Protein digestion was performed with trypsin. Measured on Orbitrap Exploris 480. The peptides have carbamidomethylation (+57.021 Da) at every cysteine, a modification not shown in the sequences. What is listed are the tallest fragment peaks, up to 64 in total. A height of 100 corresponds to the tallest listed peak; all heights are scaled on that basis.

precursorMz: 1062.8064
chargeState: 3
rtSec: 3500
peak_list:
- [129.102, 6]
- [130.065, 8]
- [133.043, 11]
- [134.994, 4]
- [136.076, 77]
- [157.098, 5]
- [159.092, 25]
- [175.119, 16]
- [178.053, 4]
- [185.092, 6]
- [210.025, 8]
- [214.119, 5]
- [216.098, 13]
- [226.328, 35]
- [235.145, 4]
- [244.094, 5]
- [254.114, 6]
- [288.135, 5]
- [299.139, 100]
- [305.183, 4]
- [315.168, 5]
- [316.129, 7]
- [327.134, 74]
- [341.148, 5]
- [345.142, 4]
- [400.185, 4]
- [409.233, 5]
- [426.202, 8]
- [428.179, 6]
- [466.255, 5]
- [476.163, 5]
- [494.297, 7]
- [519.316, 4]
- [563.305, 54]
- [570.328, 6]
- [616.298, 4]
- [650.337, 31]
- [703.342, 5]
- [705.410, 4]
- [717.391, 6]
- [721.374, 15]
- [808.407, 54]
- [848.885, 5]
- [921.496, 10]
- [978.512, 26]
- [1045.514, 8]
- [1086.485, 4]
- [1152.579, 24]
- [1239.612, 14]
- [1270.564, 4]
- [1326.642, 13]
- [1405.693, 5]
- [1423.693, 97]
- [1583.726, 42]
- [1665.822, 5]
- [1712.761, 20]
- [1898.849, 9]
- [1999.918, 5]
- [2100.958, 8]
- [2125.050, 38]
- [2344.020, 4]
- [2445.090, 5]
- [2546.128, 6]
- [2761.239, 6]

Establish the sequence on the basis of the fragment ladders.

The precursor ion (m/z 1062.8064, charge 3+) has a neutral mass of 3185.397 Da.

y ions read from the C-terminal end; the starting point is water plus a proton (19.018):
y1 175.119: +156.101 = R
y3 409.233: +234.114 = perhaps A + Y, or F + S, or H + P (order unknown)
y4 466.255: +57.022 = G
y5 563.305: +97.050 = P
y6 650.337: +87.032 = S
y7 721.374: +71.037 = A
y8 808.407: +87.033 = S
y9 921.496: +113.089 = L/I
y10 978.512: +57.016 = G
y12 1152.579: +174.067 = perhaps S + S
y13 1239.612: +87.033 = S
y14 1326.642: +87.030 = S
y15 1423.693: +97.051 = P
y16 1583.726: +160.033 = C(+57.02)
y17 1712.761: +129.035 = E
y18 1898.849: +186.088 = W
y20 2100.958: +202.109 = perhaps T + T
y ion 2445.090: +344.132 = a gap (residues unknown)
y ion 2546.128: +101.038 = T
Between the last y ion and the whole peptide (MH+): 640.28 = a gap (residues unknown)

For the b series, read from the N-terminus and start from a proton (1.007):
b2 327.134: +326.127 = perhaps Y + Y
b3 426.202: +99.068 = V
b ion 1086.485: +660.283 = a gap (residues unknown)

The complement of y 2546.128 lies 215.08 from b 426.202: perhaps N + T, or Q + S (order unknown)

Combined: [326.127]V[215.08]T[344.132][202.109]WECPSS[174.067]GLSASPG[234.114]R. These steps give only the mass of each gap. Each L may be isoleucine.

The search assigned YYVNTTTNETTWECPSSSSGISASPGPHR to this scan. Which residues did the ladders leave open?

The gap of 326.127 is YY, calculated 326.127.
The gap of 215.08 is NT, calculated 215.091.
The gap of 344.132 is TNE, calculated 344.133.
The gap of 202.109 is TT, calculated 202.095.
The gap of 174.067 is SS, calculated 174.064.
The gap of 234.114 is PH, calculated 234.112.
The whole peptide comes to 3185.400 Da, against 3185.397 measured.

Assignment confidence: 99%
Marked peaks:
175.119,y1
409.233,y3
466.255,y4
563.305,y5
650.337,y6
721.374,y7
808.407,y8
921.496,y9
978.512,y10
1152.579,y12
1239.612,y13
1326.642,y14
1423.693,y15
1583.726,y16
1712.761,y17
1898.849,y18
1999.918,y19
2100.958,y20
2344.020,y22
2445.090,y23
2546.128,y24
2761.239,y26
327.134,b2
426.202,b3
1086.485,b9
1405.693,y15-H2O
703.342,y15-H2O(2+)
1270.564,b11-H2O
299.139,a2
157.098,int PS-CO
185.092,int PS
214.119,int VN
216.098,int NT
244.094,int NE
288.135,int TW
315.168,int VNT
316.129,int WE
345.142,int TNE
476.163,int WEC
133.043,Imm-C(cam)
136.076,Imm-Y
159.092,Imm-W